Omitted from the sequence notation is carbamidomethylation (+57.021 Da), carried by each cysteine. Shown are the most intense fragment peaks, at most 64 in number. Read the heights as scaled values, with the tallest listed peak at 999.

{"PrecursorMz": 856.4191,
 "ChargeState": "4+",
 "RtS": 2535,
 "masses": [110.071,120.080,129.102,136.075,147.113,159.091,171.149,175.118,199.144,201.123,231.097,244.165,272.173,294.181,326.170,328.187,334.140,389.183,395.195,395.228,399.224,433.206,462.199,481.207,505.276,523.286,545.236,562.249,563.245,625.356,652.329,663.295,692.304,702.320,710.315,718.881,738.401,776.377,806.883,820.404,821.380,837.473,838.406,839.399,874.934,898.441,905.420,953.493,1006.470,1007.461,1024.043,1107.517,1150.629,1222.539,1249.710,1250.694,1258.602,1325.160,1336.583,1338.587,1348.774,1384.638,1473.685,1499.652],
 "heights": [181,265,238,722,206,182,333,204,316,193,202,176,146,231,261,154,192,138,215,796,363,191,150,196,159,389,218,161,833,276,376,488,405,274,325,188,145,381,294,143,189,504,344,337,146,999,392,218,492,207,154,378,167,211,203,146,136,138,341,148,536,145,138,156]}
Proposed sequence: VVEALPPHHVAVVPLDSYYNDTTELTEEER
How sure: good, 90%
PTMs: none; Formula: C152H232N38O52; Matched intensity: 41%; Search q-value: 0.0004; Protein match: Uridine kinase (udk, A0A2G9IEV2); Residues the ladder does not order: L5-A11, P14-D16, S17-Y18
Identified fragments: {"immonium H": 110.071, "immonium Y": 136.075, "a2": 171.149, "y1": 175.118, "b2": 199.144, "PLD internal": 326.170, "b3": 328.187, "b4": 399.224, "y3": 433.206, "y4": 562.249, "b12²⁺": 625.356, "y5": 663.295, "y6": 776.377, "b16²⁺": 837.473, "y7": 905.420, "y8": 1006.470, "y9": 1107.517, "b11": 1150.629, "y10": 1222.539, "b12": 1249.710, "y11": 1336.583, "b13": 1348.774, "y12": 1499.652}

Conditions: Taxonomy: Prevotella intermedia ATCC 25611 = DSM 20706. Experimental condition: strain: ATCC 25611. Peptides were produced with trypsin as the protease. The mass spectrometer used was Orbitrap Fusion Lumos, with HCD as the fragmentation method.